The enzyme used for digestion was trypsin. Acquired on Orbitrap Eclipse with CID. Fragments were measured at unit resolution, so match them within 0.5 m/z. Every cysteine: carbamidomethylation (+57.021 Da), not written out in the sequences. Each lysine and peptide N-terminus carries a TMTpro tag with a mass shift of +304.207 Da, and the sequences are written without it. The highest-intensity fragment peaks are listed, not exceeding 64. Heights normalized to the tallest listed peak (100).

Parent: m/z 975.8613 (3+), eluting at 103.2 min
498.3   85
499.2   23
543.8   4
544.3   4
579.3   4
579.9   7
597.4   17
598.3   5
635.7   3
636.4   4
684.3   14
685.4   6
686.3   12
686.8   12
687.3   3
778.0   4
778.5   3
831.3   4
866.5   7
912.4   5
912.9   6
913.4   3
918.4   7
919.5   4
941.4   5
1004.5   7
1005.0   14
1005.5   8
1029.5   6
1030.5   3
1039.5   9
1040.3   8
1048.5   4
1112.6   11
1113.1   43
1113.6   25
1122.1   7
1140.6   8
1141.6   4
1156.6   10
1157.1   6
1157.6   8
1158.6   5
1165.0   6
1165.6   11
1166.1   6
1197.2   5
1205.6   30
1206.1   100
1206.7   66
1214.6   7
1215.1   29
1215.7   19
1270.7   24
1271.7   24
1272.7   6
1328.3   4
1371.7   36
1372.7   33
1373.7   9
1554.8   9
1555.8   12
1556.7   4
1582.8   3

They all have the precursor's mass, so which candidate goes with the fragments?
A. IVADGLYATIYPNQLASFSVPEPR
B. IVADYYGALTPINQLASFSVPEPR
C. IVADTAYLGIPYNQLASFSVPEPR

IVADYYGALTPINQLASFSVPEPR (B).

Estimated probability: 99%
Identified fragments: 498.3: y4; 597.4: y5; 684.3: y6; 831.3: y7; 918.4: y8; 1554.8: y14; 778.0: y14(2+); 866.5: b5; 1029.5: b6; 1270.7: b9; 1371.7: b10; 1005.0: b16(2+); 1165.6: b19(2+); 1215.1: b20(2+); 1140.6: b8-17; 1113.1: b18-18(2+); 1206.1: b20-18(2+); 1156.6: b19-18(2+) or b19-17(2+); 499.2: y4 isotope; 598.3: y5 isotope; 919.5: y8 isotope; 1141.6: b8-17 isotope; 1271.7: b9 isotope; 1372.7: b10 isotope